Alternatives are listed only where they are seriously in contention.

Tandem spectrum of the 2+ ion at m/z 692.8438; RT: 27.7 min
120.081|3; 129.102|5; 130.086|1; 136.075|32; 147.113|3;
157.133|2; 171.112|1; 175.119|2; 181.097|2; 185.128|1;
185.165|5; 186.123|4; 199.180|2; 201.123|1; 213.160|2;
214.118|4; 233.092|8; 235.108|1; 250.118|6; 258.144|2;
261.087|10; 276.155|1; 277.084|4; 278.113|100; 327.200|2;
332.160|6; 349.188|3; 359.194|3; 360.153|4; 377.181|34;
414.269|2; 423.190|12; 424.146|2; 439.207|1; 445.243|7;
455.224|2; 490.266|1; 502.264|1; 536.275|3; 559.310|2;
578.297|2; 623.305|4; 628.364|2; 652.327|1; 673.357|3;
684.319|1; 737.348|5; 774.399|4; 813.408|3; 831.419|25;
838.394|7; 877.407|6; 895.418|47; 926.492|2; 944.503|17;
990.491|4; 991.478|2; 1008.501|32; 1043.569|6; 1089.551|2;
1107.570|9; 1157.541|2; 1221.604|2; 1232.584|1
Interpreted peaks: 147.113 is y1+ +K, 276.155 is y2+ +E, 423.190 is y3+ +M[Oxidation], 536.275 is y4+ +I, 623.305 is y5+ +S, 737.348 is y6+ +N, 838.394 is y7+ +T, 895.418 is y8+ +G, 1008.501 is y9+ +L, 1107.570 is y10+ +V, 1221.604 is y11+ +N, 278.113 is b2+ +YN, 377.181 is b3+ +V, 490.266 is b4+ +L, 129.102 is y1-H2O+, 130.086 is y1-NH3+, 258.144 is y2-H2O+, 359.194 is y3-CH4SO+, 559.310 is y5-CH4SO+, 774.399 is y7-CH4SO+, 831.419 is y8-CH4SO+, 877.407 is y8-H2O+, 439.207 is y8-H2O++, 944.503 is y9-CH4SO+, 990.491 is y9-H2O+, 991.478 is y9-NH3+, 1043.569 is y10-CH4SO+, 1089.551 is y10-H2O+, 261.087 is b2-NH3+, 360.153 is b3-NH3+, 250.118 is a2+, 349.188 is a3+, 171.112 is int LG, 185.165 is int VL-CO, 186.123 is int NV-CO, 201.123 is int SI, 213.160 is int VL, 214.118 is int NV, 277.084 is int M[Oxidation]E, 327.200 is int NVL, 136.075 is immonium Y
Assignment: YNVLGTNSIM[Oxidation]EK
Chance of being right: 0.99
Formula: C59H97N15O21S | Matched intensity: 88% | Source protein: Heterogeneous nuclear ribonucleoprotein U-like protein 1 (Hnrnpul1, A0A2B4S4D9) | Precursor neutral mass: 1383.673 Da | Stretches of unproven order: none

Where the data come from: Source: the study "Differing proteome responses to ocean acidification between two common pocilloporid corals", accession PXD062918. Organism(s): Stylophora pistillata. Recorded for this sample: material: whole body tissue; treatment: seawater pCO2 ~940 ppm; time: 62 days; medium: seawater at 28 C; method: Q Exactive HF, label-free. Digestion was done with trypsin. The peptide ions were fragmented by HCD.